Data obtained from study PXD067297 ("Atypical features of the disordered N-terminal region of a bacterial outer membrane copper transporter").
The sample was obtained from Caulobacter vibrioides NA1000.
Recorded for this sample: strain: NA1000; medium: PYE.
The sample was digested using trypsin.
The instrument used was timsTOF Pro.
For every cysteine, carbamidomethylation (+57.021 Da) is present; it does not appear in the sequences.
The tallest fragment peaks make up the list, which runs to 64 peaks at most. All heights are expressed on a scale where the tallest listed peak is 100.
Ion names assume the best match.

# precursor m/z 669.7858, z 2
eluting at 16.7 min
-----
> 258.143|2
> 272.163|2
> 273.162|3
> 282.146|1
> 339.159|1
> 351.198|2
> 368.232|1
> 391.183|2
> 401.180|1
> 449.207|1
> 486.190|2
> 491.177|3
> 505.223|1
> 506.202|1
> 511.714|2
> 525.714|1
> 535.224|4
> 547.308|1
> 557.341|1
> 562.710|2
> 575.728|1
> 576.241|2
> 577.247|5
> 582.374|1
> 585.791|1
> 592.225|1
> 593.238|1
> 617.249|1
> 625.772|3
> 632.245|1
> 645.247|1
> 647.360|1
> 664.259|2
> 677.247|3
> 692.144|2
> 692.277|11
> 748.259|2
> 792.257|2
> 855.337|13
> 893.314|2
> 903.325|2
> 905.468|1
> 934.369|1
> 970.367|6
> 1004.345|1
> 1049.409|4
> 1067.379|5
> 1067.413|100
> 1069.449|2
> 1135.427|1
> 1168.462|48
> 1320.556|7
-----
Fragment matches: 391.18 [y3+ +DEK]; 506.20 [y4+ +D]; 577.25 [y5+ +A]; 692.28 [y6+ +D]; 855.34 [y7+ +Y]; 970.37 [y8+ +D]; 1067.41 [y9+ +P]; 1168.46 [y10+ +T]; 272.16 [b3+ +AVT]; 258.14 [y2-H2O+]; 1049.41 [y9-H2O+]; 575.73 [y10-H2O++]; 351.20 [b4-H2O+]; 491.18 [internal PDYD]
Assignment: AVTPDYDADDEK, 99%
PTMs: none
Explained intensity: 74%
Bond coverage: 8 of 11
Protein match: TIGR02300 family protein (CCNA_03705, A0A0H3CDT2)
Residues: 51-62
Protein's organism: Caulobacter vibrioides
Measured neutral mass: 1337.557 Da
Order not shown by the fragments: A1-V2, D10-K12